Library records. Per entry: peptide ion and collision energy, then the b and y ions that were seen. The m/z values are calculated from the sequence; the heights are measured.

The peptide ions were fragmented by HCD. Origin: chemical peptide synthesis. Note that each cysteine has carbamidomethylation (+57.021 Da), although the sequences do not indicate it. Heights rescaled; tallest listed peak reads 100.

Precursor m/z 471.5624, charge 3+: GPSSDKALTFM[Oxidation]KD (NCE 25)
134.045   2% y1
155.081   26% b2
242.114   6% b3
262.140   8% y2
278.625   4% y4^2
286.637   1% b6^2
322.156   2% b7^2
329.146   9% b4
329.149   9% y5^2
378.698   4% b8^2
385.691   2% y6^2
409.175   9% y3
421.210   1% y7^2
429.222   3% b9^2
485.257   4% y8^2
502.756   1% b10^2
542.771   6% y9^2
556.244   17% y4
572.267   3% b6
586.287   20% y10^2
629.803   100% y11^2
640.321   1% b12^2
643.305   12% b7
657.291   24% y5
678.329   1% y12^2
756.389   5% b8
770.375   4% y6
841.412   2% y7
857.436   1% b9
969.507   1% y8
1004.505   1% b10

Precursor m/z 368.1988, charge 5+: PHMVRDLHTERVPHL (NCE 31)
132.102   100% y1
235.119   100% b2
269.161   46% y2
330.182   33% y8^3
366.214   16% y3
368.682   81% b6^2
406.219   16% y10^3
458.235   22% b11^3
491.258   70% b12^3
494.770   29% y8^2
736.383   28% b12^2
851.473   25% y7

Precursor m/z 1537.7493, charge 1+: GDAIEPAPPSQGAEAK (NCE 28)
475.251   2% y5
486.219   2% b5
583.272   1% b6
603.310   3% y6
654.309   3% b7
690.342   2% y7
751.362   2% b8
787.394   6% y8
884.447   100% y9
935.447   1% b10
955.484   3% y10
1052.537   44% y11
1063.505   4% b11
1120.527   1% b12
1181.580   8% y12
1191.564   2% b13
1294.664   1% y13
1320.607   3% b14
1365.701   11% y14
1391.644   3% b15

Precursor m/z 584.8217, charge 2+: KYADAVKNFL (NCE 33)
132.102   10% y1
275.137   21% b5^2
279.170   60% y2
292.166   33% b2
363.203   20% b3
393.213   7% y3
445.740   25% b8^2
478.230   27% b4
519.274   21% b9^2
521.308   90% y4
549.267   31% b5
648.335   100% b6
691.414   19% y6
776.430   50% b7
806.441   18% y7
877.478   54% y8
890.473   21% b8
1037.542   5% b9
1040.541   41% y9

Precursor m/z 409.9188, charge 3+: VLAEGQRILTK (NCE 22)
147.113   1% y1
213.160   9% b2
248.160   2% y2
284.197   1% b3
361.245   1% y3
377.714   1% b7^2
379.748   1% y6^2
408.259   4% y7^2
413.239   1% b4
472.780   6% y8^2
474.329   1% y4
508.298   100% y9^2
564.840   36% y10^2
630.430   1% y5
758.488   1% y6
815.510   1% y7
944.552   1% y8
1015.589   1% y9

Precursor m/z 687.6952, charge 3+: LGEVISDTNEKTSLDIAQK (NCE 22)
147.113   1% y1
171.113   3% b2
300.155   4% b3
346.208   1% y3
399.224   4% b4
459.293   1% y4
512.308   2% b5
574.320   1% y5
644.325   1% b12^2
674.359   1% y12^2
687.841   100% b13^2
731.873   2% y13^2
744.383   1% b14^2
775.389   12% y14^2
831.931   13% y15^2
881.465   5% y16^2
893.957   15% b17^2
945.986   2% y17^2
974.497   4% y18^2

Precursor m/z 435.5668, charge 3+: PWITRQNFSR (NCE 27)
175.119   2% y1
262.151   1% y2
284.139   11% b2
326.164   1% y5^2
327.690   1% b5^2
391.719   1% b6^2
397.223   1% b3
404.215   1% y6^2
409.219   1% y3
448.741   1% b7^2
454.738   15% y7^2
498.271   1% b4
511.281   85% y8^2
522.275   1% b8^2
523.262   1% y4
565.791   1% b9^2
604.320   100% y9^2
651.321   1% y5
654.372   1% b5
782.431   1% b6

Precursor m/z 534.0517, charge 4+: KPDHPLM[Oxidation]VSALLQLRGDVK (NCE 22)
147.113   7% y1
246.181   76% y2
344.692   15% b6^2
418.210   17% b7^2
464.782   1% y8^2
467.744   8% b8^2
478.241   14% b4
482.610   2% y13^3
511.260   7% b9^2
521.324   2% y9^2
546.779   6% b10^2
552.655   29% y15^3
556.843   5% y10^2
572.659   5% b15^3
574.331   2% y5
598.342   1% y16^3
600.359   14% y11^2
603.321   12% b11^2
630.008   100% b17^3
636.684   3% y17^3
649.893   14% y12^2
659.863   6% b12^2
663.031   2% b18^3
669.035   29% y18^3
688.378   3% b6
723.411   23% y13^2
780.434   2% b14^2
828.479   1% y15^2
944.509   2% b17^2
954.522   3% y17^2

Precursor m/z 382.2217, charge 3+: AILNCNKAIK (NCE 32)
147.113   100% y1
185.128   46% b2
260.197   24% y2
287.190   3% y5^2
298.213   1% b3
331.234   27% y3
367.205   25% y6^2
424.226   69% y7^2
459.329   14% y4
480.768   33% y8^2
537.310   2% y9^2
573.372   30% y5
733.403   66% y6
814.424   12% b7
847.445   58% y7
960.530   3% y8

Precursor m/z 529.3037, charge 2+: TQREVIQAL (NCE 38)
132.102   49% y1
203.139   30% y2
230.114   6% b2
258.132   6% b4^2
307.666   8% b5^2
331.198   2% y3
364.208   3% b6^2
386.215   10% b3
428.238   1% b7^2
463.756   2% b8^2
515.257   34% b4
614.326   100% b5
727.410   80% b6
828.494   14% y7
855.468   46% b7
926.505   9% b8

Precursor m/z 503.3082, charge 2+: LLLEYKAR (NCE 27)
175.119   3% y1
227.175   50% b2
246.156   4% y2
269.161   2% y4^2
333.682   3% y5^2
340.259   6% b3
374.251   8% y3
390.224   72% y6^2
446.766   37% y7^2
469.302   3% b4
537.314   33% y4
632.365   1% b5
666.357   48% y5
779.441   100% y6
831.497   1% b7
892.525   9% y7